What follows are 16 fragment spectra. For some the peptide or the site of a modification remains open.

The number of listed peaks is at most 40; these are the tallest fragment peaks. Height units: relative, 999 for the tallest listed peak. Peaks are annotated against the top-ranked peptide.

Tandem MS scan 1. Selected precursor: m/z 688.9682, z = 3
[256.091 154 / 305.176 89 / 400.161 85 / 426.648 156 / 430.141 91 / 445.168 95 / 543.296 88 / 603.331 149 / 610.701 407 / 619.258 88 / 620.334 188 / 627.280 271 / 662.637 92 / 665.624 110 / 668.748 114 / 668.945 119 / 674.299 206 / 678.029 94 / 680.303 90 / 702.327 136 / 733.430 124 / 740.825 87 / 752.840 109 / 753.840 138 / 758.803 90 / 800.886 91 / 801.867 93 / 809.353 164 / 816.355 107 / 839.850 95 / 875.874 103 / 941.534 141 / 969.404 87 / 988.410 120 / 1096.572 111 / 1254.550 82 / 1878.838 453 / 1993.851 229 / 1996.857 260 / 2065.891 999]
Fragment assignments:
  305.176 y3
  620.334 y6
  733.430 y7
  702.327 y13++
  752.840 y14++
  1878.838 y17
  1993.851 y18
  1254.550 y12-H2O
  988.410 y18-H2O++
  430.141 b4-H2O
Best candidate: ADC[+57.0215]TITMADSDLLALMTGK and a calcium ion in place of two protons (+37.947 Da), position not fixed by the fragments
Chance of being right: 0.40
Measured neutral mass: 2063.883 Da

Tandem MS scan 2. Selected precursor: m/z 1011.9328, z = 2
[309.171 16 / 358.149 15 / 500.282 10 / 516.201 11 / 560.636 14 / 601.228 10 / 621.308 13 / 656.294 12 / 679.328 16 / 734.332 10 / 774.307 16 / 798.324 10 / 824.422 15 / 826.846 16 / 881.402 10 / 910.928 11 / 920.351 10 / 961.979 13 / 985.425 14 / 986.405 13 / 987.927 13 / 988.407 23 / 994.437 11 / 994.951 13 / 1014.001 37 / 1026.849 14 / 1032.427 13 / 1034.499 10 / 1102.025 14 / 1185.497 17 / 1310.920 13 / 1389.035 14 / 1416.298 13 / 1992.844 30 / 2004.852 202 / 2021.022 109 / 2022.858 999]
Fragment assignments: none
Best candidate: no reliable match
Measured neutral mass: 2021.851 Da

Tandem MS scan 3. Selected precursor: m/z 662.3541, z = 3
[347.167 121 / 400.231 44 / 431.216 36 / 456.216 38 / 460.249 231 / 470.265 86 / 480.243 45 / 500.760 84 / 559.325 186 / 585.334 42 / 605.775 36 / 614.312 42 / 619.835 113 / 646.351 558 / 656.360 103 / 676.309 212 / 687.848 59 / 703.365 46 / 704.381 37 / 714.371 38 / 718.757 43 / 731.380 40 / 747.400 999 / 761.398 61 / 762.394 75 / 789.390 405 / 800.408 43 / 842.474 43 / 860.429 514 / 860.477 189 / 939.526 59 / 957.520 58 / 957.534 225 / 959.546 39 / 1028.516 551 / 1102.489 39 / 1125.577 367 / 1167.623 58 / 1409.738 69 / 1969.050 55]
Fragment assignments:
  347.167 y3
  460.249 y4
  559.325 y5
  646.351 y6
  747.400 y7
  860.477 y8
  957.534 y9
  676.309 b5
  789.390 b6
  860.429 b7
  1028.516 b9
  1125.577 b10
  619.835 b11++
  842.474 y8-H2O
  939.526 y9-H2O
  470.265 y9-H2O++
  761.398 a6
Best candidate: LDYFHIAPAPLTSVLGDR
Chance of being right: 0.99
Modifications: none | Elemental formula: C92H141N23O26 | Bond coverage: 10 of 17 | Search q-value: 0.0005 | Taxon: Mus musculus | Measured neutral mass: 1984.040 Da

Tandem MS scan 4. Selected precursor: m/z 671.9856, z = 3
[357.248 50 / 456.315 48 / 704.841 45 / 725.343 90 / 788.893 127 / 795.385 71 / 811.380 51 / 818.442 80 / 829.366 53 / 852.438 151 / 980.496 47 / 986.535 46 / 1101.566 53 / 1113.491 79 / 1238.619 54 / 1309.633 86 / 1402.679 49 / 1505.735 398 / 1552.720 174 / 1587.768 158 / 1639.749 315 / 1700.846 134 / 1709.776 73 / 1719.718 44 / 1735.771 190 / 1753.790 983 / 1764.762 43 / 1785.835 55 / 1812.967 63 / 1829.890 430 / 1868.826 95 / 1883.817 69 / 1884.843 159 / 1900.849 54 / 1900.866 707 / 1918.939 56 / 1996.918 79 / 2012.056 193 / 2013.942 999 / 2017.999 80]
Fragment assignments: none
Best candidate: unassigned
Measured neutral mass: 2012.935 Da

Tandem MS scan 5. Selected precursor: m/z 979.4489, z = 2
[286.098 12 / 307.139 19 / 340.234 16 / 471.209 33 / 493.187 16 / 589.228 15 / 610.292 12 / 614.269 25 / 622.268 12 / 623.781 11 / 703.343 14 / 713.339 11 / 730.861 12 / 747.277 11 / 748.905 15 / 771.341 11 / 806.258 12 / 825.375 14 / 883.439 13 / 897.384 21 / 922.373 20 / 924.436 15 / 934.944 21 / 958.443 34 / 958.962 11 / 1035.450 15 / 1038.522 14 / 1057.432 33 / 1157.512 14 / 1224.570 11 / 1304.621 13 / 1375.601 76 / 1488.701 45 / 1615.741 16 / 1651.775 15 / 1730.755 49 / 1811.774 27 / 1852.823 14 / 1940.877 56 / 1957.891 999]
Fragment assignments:
  307.139 y2
  1057.432 y8
  614.269 y10++
  1615.741 y14
  1730.755 y15
  1038.522 b10
  1224.570 b12
  1375.601 b13
  1488.701 b14
  1651.775 b15
  1811.774 b16
  713.339 b7-H2O
  883.439 b9-H2O
  897.384 b16-H2O++
  1957.891 precursor
Best candidate: NLDSTTVAVHGEEIYC[+57.0215]K, carrying a sodium ion in place of a proton (+21.982 Da) at an undetermined site
Chance of being right: 0.90
Taxon: Mus musculus | Measured neutral mass: 1956.883 Da

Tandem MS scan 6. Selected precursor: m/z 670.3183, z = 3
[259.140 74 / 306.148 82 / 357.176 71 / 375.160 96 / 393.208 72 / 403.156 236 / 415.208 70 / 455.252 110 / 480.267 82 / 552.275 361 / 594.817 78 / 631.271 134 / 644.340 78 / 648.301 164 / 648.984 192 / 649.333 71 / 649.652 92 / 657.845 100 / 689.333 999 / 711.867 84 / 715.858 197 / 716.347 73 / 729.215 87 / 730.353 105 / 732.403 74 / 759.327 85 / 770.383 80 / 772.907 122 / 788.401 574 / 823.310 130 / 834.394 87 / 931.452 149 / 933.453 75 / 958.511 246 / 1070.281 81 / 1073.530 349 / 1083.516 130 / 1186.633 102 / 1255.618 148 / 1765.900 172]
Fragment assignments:
  552.275 y4
  689.333 y5
  788.401 y6
  958.511 y8
  1073.530 y9
  657.845 y11++
  931.452 y16++
  259.140 y2-NH3
  770.383 y6-H2O
  649.333 y11-NH3++
  631.271 b6-CH4SO
  759.327 b7-CH4SO
  648.984 precursor-CH4SO+++
  357.176 internal IDQ
Best candidate: M[+15.9949]N[+0.9840]GFIDQIDGIVHFETR
Chance of being right: 0.95
Modifications: oxidation on M1 and deamidation on N2 | Elemental formula: C88H133N23O29S | Bond coverage: 7 of 16 | Taxon: Mus musculus | Measured neutral mass: 2007.933 Da

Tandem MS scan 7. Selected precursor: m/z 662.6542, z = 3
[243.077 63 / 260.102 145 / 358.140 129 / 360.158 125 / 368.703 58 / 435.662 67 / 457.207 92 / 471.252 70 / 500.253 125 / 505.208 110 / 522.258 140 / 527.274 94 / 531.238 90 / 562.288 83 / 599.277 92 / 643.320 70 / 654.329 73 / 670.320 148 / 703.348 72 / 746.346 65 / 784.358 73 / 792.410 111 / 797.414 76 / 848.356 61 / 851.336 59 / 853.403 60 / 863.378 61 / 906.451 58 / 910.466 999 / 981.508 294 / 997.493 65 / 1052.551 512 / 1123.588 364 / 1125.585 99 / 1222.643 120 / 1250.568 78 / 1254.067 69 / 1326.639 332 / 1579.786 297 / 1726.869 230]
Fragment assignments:
  471.252 y5
  797.414 y8
  910.466 y9
  981.508 y10
  1052.551 y11
  1123.588 y12
  562.288 y12++
  1222.643 y13
  1579.786 y16
  1726.869 y17
  260.102 b2
  863.378 b7
  243.077 b2-NH3
  358.140 internal PME
  360.158 internal MEV
  457.207 internal PMEV
  505.208 internal FPME
Best candidate: MQFPMEVAAAP[+15.9949]GRP[+15.9949]GPP[+15.9949]GK
Chance of being right: 0.70
Measured neutral mass: 1984.941 Da

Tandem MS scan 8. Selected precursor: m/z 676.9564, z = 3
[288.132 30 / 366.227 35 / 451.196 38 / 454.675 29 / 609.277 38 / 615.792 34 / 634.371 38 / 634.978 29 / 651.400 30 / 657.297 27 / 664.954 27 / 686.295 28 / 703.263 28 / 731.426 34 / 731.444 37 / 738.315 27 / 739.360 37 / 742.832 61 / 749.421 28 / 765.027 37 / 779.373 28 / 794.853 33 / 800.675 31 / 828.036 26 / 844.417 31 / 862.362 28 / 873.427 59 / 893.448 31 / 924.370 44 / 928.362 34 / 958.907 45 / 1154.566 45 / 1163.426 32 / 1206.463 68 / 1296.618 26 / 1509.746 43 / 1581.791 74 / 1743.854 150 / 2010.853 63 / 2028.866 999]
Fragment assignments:
  609.277 y5
  1206.463 b11
  862.362 b16++
  2028.866 precursor
Best candidate: IASEMAHEAVELTSSEMR, carrying a calcium ion in place of two protons (+37.947 Da) at an undetermined site
Chance of being right: 0.25
Measured neutral mass: 2027.847 Da

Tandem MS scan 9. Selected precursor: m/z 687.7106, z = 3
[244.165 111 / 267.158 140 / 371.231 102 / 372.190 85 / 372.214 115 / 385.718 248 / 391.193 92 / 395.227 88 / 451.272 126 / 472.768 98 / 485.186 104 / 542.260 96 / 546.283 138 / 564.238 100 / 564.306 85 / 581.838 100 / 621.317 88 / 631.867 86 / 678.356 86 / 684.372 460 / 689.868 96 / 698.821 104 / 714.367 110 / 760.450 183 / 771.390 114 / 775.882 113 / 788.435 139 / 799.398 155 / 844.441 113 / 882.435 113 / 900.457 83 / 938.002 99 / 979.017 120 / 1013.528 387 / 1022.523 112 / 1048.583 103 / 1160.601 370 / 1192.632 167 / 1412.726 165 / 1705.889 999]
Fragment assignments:
  684.372 y5
  799.398 y6
  900.457 y7
  1013.528 y8
  1160.601 y9
  1705.889 y14
  788.435 b7
  451.272 b8++
  1048.583 b9
  631.867 b11++
  882.435 y7-H2O
  844.441 y14-H2O++
  267.158 b5-NH3++
  385.718 b7-H2O++
  760.450 a7
Best candidate: NLKPPTHLFLTN[+0.9840]YNLFK
Chance of being right: 0.90
Modifications: deamidation on N12 | Elemental formula: C99H149N23O25 | Bond coverage: 7 of 16 | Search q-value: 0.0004 | Taxon: Mus musculus | Measured neutral mass: 2060.110 Da

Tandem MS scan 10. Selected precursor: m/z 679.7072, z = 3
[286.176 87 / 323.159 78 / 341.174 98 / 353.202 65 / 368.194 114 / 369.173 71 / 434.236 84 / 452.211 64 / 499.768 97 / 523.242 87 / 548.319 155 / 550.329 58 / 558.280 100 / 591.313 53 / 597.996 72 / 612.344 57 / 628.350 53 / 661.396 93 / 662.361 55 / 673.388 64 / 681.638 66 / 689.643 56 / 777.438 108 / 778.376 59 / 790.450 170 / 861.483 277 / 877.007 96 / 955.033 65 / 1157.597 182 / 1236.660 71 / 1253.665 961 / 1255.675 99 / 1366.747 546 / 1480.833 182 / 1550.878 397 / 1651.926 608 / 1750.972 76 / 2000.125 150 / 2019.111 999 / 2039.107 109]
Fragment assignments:
  548.319 y4
  661.396 y5
  790.450 y6
  861.483 y7
  499.768 y8++
  1253.665 y11
  1366.747 y12
  1550.878 y14
  1651.926 y15
  1750.972 y16
  955.033 y18++
  558.280 b6
  434.236 y3-NH3
  1236.660 y11-NH3
  368.194 b4-H2O
  369.173 b4-NH3
  286.176 internal TAI
Best candidate: QGTVTAIIPSAHAEIPLYR
Chance of being right: 0.99
Modifications: none | Elemental formula: C92H149N25O27 | Bond coverage: 12 of 18 | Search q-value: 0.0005 | Taxon: Mus musculus | Measured neutral mass: 2036.100 Da

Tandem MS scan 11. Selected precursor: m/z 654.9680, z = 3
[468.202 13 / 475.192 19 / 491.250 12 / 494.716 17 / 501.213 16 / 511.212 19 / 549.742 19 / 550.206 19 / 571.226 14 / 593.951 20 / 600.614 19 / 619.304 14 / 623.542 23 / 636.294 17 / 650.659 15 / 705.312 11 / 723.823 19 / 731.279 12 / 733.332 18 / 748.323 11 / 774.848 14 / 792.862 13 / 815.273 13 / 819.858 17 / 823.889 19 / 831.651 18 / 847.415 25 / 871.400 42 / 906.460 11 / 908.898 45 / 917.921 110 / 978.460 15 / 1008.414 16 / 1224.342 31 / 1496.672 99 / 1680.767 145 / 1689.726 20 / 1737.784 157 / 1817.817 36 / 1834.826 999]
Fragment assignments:
  491.250 y4
  847.415 y7
  1496.672 y12
  1680.767 y14
  1737.784 y15
  1834.826 y16
  917.921 y16++
  908.898 b17++
  1817.817 y16-NH3
  549.742 b11-H2O++
  705.312 internal PSTC[+57.0215]MK
Best candidate: GAPGPSTC[+57.0215]MKEN[+0.9840]QLESQK
Chance of being right: 0.65
Not ruled out: GAPGPSTC[+57.0215]MKENQ[+0.9840]LESQK, probability 0.20
Taxon: Mus musculus | Measured neutral mass: 1961.882 Da

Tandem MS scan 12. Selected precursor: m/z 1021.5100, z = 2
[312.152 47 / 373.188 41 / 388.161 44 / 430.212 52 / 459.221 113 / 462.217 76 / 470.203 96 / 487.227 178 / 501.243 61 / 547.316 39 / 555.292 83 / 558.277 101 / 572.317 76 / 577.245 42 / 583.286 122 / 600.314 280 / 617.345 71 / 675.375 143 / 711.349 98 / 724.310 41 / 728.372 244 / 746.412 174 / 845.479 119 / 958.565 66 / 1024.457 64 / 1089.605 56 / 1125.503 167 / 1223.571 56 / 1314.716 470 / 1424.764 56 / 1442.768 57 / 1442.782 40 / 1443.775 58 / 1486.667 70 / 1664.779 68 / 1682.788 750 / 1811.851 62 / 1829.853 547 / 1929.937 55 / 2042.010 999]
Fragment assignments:
  462.217 y4
  577.245 y5
  724.310 y6
  1024.457 y9
  1125.503 y10
  1486.667 y13
  1682.788 y15
  1829.853 y16
  1664.779 y15-H2O
  1811.851 y16-H2O
  2042.010 precursor
  312.152 internal PVD
  459.221 internal FPVD
Best candidate: IVFPVDFVTGDKFDEN[+0.9840]AK
Chance of being right: 0.80
Measured neutral mass: 2041.005 Da

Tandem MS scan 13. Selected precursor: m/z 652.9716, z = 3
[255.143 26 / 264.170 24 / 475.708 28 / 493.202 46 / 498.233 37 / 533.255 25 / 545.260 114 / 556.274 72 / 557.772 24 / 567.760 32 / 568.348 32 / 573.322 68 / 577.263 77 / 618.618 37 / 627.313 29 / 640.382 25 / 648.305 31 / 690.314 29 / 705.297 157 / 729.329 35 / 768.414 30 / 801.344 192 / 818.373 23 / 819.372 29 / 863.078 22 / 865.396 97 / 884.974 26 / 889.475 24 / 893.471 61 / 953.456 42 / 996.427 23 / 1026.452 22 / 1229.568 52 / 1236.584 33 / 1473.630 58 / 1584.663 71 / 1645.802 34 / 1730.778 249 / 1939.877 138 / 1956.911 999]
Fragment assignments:
  545.260 y5
  705.297 y6
  818.373 y7
  1229.568 y10
  1473.630 y12
  801.344 y13++
  865.396 y14++
  577.263 y14+++
  1026.452 b8
  1584.663 y13-NH3
  1956.911 precursor
Best candidate: NLKQEDFELLC[+57.0215]PDGTR and a sodium ion in place of a proton (+21.982 Da), position not fixed by the fragments
Chance of being right: 0.90
Measured neutral mass: 1955.893 Da

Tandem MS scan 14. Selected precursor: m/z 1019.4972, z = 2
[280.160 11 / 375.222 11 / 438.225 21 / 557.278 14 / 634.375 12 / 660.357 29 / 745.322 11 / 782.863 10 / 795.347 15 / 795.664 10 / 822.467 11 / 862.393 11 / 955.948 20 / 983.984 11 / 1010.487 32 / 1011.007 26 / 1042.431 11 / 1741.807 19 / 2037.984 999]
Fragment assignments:
  375.222 y3
  660.357 y6
  782.863 y14-H2O++
  862.393 y16-NH3++
  280.160 b3-H2O
  1010.487 precursor-H2O++
  2037.984 precursor
Best candidate: SPLSAEELTAIEDEGVLDK with a sodium ion in place of a proton (+21.982 Da); the site is not settled
Chance of being right: 0.40
Measured neutral mass: 2036.980 Da

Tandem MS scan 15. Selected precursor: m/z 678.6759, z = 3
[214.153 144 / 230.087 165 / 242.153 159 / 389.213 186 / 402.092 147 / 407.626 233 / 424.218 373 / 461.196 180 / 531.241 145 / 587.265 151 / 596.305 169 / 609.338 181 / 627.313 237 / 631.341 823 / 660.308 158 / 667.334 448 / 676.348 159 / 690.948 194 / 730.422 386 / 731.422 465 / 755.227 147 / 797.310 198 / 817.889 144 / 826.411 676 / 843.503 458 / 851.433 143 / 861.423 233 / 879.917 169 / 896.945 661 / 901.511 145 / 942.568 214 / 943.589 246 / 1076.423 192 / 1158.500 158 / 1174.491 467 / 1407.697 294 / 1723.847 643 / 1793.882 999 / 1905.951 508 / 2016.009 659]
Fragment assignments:
  631.341 y6
  730.422 y7
  843.503 y8
  942.568 y9
  1407.697 y13
  861.423 y16++
  896.945 y17++
  1905.951 y18
  242.153 b2
  627.313 b6
  667.334 y12-NH3++
  424.218 b5-NH3
  1174.491 b11-NH3
  214.153 a2
Best candidate: QLAAGWGPC[+57.0215]EVLVSNALAR plus a sodium ion in place of a proton (+21.982 Da), site not determined
Chance of being right: 0.40
Measured neutral mass: 2033.006 Da

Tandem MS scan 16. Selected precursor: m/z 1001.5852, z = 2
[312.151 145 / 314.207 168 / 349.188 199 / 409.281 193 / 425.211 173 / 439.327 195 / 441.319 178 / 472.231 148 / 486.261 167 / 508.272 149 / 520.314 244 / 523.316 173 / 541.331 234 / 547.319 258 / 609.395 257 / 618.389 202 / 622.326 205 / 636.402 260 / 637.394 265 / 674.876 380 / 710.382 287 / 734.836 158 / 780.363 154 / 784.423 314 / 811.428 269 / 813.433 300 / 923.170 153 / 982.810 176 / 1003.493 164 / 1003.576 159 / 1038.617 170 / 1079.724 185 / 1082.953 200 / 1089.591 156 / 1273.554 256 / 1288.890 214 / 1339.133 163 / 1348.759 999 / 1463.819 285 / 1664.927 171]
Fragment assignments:
  349.188 y2
  547.319 y4
  710.382 y5
  811.428 y6
  1348.759 y11
  674.876 y11++
  439.327 b4
  636.402 b6-H2O
  637.394 b6-NH3
  314.207 internal IVT
Best candidate: IIIVTNPVDILTYVVW[+15.9949]K
Chance of being right: 0.25
Measured neutral mass: 2001.156 Da

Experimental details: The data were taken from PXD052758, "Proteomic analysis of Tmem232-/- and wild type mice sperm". Species sampled: Mus musculus. The digestion used trypsin. Run on timsTOF Pro. Where isotope peaks gave a fragment's charge, it was converted to its singly charged m/z.